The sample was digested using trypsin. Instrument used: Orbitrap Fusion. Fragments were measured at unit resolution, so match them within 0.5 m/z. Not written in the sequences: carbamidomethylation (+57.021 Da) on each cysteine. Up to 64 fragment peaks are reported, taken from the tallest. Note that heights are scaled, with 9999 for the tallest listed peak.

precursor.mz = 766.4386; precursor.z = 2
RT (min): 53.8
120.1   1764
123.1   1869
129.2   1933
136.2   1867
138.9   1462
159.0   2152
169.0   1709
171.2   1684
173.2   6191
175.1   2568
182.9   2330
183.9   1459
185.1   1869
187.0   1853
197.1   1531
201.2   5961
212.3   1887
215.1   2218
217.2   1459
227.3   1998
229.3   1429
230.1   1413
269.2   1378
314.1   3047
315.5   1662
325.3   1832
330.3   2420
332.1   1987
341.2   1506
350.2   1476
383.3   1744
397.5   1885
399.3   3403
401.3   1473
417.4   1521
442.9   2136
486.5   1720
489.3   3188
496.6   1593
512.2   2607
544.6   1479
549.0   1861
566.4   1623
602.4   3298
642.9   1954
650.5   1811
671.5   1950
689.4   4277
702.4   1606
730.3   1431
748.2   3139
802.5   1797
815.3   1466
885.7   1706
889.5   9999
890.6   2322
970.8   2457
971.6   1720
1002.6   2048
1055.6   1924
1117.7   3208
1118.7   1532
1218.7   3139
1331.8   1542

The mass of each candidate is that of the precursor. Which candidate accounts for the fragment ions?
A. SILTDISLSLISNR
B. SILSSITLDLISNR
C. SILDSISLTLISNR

Answer: A
For the b and y ions, the match counts are 15 for A, 11 for B and 7 for C.

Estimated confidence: very strong, 99%
Fragment matches: y8 at 889.5, a2 at 173.2, b2 at 201.2, y6 at 689.4, y5 at 602.4, y10 at 1117.7, y4 at 489.3, y11 at 1218.7, b3 at 314.1, b5-18 at 512.2, y1 at 175.1, y8+i at 890.6, y9 at 1002.6, y7 at 802.5, a7 at 702.4, y12 at 1331.8, y10+i at 1118.7